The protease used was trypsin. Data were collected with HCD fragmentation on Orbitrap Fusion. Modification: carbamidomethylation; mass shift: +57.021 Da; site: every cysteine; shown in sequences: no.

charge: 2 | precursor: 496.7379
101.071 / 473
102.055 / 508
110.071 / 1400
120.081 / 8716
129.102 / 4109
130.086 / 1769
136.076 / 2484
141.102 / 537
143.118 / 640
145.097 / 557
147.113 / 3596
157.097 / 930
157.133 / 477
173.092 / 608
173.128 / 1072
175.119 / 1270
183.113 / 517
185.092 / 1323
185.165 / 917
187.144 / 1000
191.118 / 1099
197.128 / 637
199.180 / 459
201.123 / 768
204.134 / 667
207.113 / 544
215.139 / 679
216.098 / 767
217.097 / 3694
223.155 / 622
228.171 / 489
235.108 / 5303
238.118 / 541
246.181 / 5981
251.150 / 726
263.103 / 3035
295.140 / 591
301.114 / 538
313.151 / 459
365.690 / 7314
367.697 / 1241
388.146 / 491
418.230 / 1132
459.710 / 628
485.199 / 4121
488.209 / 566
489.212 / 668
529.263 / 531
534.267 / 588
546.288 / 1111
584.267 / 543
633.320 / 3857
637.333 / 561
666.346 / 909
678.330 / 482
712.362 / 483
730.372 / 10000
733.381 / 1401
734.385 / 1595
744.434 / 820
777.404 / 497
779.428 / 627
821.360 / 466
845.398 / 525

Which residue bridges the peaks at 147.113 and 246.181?
The peaks are 99.068 apart, matching valine (V) with residue mass 99.068.

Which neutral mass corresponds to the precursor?
991.461 Da. Working: subtract the proton mass 1.00728 from the m/z, then multiply by 2.

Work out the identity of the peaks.
- 101.07: imm(Q)
- 120.08: imm(F)
- 129.10: y(1)-H2O
- 130.09: y(1)-NH3
- 147.11: y(1)
- 157.10: int. PS-CO
- 185.09: int. PS
- 216.10: int. SQ
- 228.17: y(2)-H2O
- 235.11: a(2)
- 246.18: y(2)
- 263.10: b(2)
- 295.14: int. PSQ-H2O
- 301.11: int. QGD
- 313.15: int. PSQ
- 365.69: y(7)++
- 388.15: int. SQGD
- 418.23: y(4)
- 485.20: int. PSQGD
- 529.26: y(5)-NH3
- 546.29: y(5)
- 584.27: int. PSQGDV
- 633.32: y(6)
- 712.36: y(7)-H2O
- 730.37: y(7)
- 845.40: y(8)

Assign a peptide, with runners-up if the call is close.
FDPSQGDVK, 99%